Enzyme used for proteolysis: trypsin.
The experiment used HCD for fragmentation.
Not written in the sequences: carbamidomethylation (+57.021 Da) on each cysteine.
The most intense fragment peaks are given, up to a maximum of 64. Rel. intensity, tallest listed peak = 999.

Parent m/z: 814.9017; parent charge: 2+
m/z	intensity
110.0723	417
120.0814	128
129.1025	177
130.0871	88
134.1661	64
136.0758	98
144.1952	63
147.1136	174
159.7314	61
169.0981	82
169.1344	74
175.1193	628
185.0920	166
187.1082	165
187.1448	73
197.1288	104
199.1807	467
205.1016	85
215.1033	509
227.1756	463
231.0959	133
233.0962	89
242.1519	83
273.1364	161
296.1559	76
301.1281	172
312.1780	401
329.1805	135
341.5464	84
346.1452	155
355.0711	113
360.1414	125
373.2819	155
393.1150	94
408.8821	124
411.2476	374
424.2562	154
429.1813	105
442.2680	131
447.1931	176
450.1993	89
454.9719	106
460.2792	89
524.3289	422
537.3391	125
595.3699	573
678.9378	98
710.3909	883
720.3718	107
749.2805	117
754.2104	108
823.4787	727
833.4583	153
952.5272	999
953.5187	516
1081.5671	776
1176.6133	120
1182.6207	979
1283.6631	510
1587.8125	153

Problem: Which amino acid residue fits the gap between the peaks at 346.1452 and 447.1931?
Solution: The gap is 101.0479, which matches threonine (T), residue mass 101.0477.

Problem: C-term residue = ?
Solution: Arginine, i.e. R.

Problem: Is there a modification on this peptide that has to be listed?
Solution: No, there is none to report.

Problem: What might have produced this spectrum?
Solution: VDMTTEEIDALVHR (99%)

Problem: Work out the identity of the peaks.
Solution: imm H 110.0723; y1 175.1193; a2 187.1082; int(MT-CO) 205.1016; b2 215.1033; int(TE) 231.0959; int(MT) 233.0962; y2 312.1780; b3 346.1452; int(TEE) 360.1414; y3 411.2476; b4-H2O 429.1813; b4 447.1931; y4 524.3289; y5 595.3699; y6 710.3909; y7 823.4787; y8 952.5272; y9 1081.5671; y10 1182.6207; y11 1283.6631

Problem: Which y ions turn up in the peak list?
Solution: y1, y2, y3, y4, y5, y6, y7, y8, y9, y10 and y11.

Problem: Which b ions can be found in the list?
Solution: b2, b3 and b4.

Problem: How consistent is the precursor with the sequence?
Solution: Taking 814.9011 as the calculated m/z, the error equals +0.8 ppm.

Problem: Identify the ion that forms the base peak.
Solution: The ion y8 gives the peak at m/z 952.5272; it corresponds to the last 8 residues (EIDALVHR), charge 1+.